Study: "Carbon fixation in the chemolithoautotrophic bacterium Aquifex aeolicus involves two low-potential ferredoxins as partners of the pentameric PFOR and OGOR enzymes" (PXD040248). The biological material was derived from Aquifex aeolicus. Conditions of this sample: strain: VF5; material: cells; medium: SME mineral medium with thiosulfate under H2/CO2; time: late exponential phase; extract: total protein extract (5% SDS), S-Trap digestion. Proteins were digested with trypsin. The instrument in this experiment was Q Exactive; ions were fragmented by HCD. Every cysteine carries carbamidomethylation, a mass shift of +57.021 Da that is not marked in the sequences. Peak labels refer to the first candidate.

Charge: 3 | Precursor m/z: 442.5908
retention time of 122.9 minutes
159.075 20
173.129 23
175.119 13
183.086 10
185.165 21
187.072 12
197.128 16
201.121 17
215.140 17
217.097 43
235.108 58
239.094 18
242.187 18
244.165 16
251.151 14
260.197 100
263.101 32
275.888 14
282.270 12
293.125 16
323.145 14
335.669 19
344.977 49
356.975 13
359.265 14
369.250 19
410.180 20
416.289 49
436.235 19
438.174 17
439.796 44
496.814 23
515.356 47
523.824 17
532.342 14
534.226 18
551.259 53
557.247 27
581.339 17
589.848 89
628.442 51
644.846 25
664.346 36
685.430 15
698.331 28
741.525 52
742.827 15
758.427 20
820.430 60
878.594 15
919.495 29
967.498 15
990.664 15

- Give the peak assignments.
  260.197 is y2, 359.265 is y3, 416.289 is y4, 515.356 is y5, 628.442 is y6, 741.525 is y7, 878.594 is y8, 439.796 is y8^2+, 496.814 is y9^2+, 532.342 is y10^2+, 589.848 is y11^2+, 263.101 is b2, 293.125 is b5^2+, 698.331 is b6, 967.498 is b9, 242.187 is y2-18, 523.824 is y10-17^2+, 581.339 is y11-17^2+, 235.108 is a2, 159.075 is int. DA-28, 187.072 is int. DA, 251.151 is int. HL, 323.145 is int. ANH, 369.250 is int. IVGV, 436.235 is int. ANHL, 438.174 is int. DANH

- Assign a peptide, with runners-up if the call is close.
  FDANHLIVGVLK [0.99]

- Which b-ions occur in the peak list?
  b2, b5, b6 and b9.

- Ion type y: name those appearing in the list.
  y2, y3, y4, y5, y6, y7, y8, y9, y10 and y11.